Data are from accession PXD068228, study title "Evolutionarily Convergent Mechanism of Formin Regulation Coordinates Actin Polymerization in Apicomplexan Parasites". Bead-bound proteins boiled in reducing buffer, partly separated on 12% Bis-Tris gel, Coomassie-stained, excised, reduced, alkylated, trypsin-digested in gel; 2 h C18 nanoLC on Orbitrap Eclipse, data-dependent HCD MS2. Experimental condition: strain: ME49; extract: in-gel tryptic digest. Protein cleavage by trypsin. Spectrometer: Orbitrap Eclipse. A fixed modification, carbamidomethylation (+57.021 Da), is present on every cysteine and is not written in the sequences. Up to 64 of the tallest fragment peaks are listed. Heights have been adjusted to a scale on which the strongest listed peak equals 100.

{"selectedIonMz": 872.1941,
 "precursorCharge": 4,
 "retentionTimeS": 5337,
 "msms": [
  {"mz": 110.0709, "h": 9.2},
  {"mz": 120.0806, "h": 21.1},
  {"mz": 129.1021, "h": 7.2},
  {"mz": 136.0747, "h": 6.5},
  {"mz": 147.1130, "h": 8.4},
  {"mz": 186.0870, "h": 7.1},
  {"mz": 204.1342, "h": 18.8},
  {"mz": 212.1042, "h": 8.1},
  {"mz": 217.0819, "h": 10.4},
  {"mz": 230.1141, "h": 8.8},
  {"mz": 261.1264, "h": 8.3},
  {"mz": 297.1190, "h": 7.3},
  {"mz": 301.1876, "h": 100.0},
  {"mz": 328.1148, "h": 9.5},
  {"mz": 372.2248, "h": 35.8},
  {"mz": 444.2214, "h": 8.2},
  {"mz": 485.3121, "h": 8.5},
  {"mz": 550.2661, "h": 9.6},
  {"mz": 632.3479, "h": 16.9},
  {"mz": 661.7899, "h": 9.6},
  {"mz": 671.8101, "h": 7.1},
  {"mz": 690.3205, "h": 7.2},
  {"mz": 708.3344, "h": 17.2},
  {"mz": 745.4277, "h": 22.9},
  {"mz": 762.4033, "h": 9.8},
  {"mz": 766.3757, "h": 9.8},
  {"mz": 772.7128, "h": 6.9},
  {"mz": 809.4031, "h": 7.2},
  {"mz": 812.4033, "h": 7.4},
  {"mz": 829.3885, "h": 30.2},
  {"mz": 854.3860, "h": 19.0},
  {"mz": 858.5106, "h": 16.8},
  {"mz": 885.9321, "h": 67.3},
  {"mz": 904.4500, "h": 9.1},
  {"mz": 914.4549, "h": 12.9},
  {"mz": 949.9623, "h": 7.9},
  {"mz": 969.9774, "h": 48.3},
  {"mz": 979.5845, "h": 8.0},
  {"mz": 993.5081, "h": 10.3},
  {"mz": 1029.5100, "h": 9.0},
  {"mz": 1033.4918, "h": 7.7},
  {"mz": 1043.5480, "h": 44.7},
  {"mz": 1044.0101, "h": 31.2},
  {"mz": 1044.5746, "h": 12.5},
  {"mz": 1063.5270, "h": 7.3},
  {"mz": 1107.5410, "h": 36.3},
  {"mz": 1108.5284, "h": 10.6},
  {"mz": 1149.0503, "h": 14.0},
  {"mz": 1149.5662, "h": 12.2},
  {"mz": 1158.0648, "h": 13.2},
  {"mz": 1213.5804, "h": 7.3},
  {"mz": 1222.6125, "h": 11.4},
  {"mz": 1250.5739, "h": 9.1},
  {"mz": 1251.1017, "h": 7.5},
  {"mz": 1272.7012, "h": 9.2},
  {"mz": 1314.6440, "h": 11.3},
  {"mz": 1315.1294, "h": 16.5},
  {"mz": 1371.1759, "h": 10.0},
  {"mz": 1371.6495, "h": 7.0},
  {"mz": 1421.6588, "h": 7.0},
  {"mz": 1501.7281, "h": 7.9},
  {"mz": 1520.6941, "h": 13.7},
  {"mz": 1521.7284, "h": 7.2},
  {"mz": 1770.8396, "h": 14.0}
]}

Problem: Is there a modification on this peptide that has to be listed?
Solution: Yes, the peptide has oxidation on M27.

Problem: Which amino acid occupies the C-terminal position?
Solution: K, lysine.

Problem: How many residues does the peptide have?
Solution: It has 32 residues.

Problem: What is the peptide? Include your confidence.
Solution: SEVPHGTPVECEVVHLPAFQTQGQLLM[Oxidation]IAPGK
Reliability: firm

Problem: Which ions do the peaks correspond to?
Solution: 110.0709 Imm-H, 120.0806 Imm-F, 129.1021 y(1)-H2O+, 147.1130 y(1)+, 186.0870 int. QG, 204.1342 y(2)+, 212.1042 int. QT-H2O, 217.0819 b(2)+, 230.1141 int. QT, 261.1264 int. LM[Oxidation], 301.1876 y(3)+, 372.2248 y(4)+, 485.3121 y(5)+, 550.2661 b(5)+, 632.3479 y(6)+, 661.7899 b(12)++, 690.3205 b(7)-H2O+, 708.3344 b(7)+, 745.4277 y(7)+, 829.3885 b(15)++, 858.5106 y(8)+, 885.9321 b(16)++, 904.4500 b(9)+, 914.4549 b(25)+++, 969.9774 b(18)++, 1033.4918 b(10)+, 1107.5410 b(20)++, 1149.0503 b(21)-H2O++, 1149.5662 b(21)-NH3++, 1158.0648 b(21)++, 1213.5804 b(22)-NH3++, 1272.7012 y(12)+, 1314.6440 b(24)++, 1371.1759 b(25)++, 1421.6588 b(13)+, 1520.6941 b(14)+, 1770.8396 b(16)+

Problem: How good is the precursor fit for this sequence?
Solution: Calculation gives m/z 872.1944, hence an error of -0.3 ppm.

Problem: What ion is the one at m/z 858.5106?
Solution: m/z 858.5106 represents y(8)+, namely the last 8 residues (LLMIAPGK), charge 1+.